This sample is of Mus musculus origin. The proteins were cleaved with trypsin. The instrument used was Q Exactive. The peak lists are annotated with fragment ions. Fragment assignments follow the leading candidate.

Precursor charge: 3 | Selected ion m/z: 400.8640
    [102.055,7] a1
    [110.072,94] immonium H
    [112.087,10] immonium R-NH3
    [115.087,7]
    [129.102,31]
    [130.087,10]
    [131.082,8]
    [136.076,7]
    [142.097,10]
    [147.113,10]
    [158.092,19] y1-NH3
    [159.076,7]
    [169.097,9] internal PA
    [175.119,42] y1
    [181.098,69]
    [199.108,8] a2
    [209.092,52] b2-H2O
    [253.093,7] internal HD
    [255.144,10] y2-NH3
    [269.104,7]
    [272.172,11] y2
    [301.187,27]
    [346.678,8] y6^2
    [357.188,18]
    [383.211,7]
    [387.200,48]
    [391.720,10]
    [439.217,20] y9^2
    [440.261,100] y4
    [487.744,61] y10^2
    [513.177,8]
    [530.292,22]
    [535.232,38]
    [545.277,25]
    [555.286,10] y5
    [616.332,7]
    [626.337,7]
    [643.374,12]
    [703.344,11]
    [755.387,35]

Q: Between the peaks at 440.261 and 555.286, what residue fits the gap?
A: The match is aspartate (D): gap 115.025, residue mass 115.027.

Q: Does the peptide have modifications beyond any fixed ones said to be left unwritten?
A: Modifications to report: none.

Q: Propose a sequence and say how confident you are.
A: EPPGGAHDPAPR (confidence 0.99)

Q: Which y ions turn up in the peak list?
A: y1, y2, y4, y5, y6, y9 and y10.

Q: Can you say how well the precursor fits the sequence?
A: That is an error of +1.5 ppm, since the calculated m/z is 400.8634.

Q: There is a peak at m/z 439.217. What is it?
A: m/z 439.217 is y9^2: the last 9 residues (GGAHDPAPR), charge 2+.